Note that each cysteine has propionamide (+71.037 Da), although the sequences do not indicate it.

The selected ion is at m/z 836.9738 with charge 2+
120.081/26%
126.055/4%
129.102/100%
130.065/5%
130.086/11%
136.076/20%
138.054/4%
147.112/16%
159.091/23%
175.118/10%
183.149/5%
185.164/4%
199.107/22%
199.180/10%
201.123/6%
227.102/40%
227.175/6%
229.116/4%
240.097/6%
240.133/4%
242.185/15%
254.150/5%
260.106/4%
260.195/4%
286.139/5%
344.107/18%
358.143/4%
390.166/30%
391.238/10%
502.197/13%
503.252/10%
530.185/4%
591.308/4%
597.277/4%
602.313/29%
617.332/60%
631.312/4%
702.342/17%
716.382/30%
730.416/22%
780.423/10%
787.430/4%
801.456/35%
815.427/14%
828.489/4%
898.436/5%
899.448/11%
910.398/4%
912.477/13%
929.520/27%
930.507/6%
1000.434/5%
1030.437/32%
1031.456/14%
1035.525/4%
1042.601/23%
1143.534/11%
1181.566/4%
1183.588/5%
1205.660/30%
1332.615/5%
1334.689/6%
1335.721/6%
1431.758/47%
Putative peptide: LKPEYLQALPEMLK [high]
Mods: none
Share of listed intensity explained: 64%
Backbone bonds with an ion: 12 of 13
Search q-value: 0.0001
Species: Homo sapiens
Observed mass: 1671.933 Da
Fragment ions: y1 = 147.11, y2 = 260.20, y3 = 391.24, y5 = 617.33, y6 = 730.42, y7 = 801.46, y8 = 929.52, y9 = 1042.60, y10 = 1205.66, y11 = 1334.69, y12 = 1431.76, y12^2 = 716.38, y13^2 = 780.42, b2 = 242.19, y1-18 = 129.10, y1-17 = 130.09, y4-17 = 503.25, y8-17 = 912.48, int. PE-28 = 199.11, int. PE = 227.10, int. PEM = 358.14, int. PEY = 390.17, int. PEYLQ = 631.31, int. PEYLQA = 702.34, immonium Y = 136.08

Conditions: The sample derives from Homo sapiens. Experimental condition: material: brain tissue, Brodmann area 39; extract: sarkosyl-insoluble fraction; clinical group: progressive supranuclear palsy. The protease used was trypsin. Acquisition: HCD on Q Exactive HF.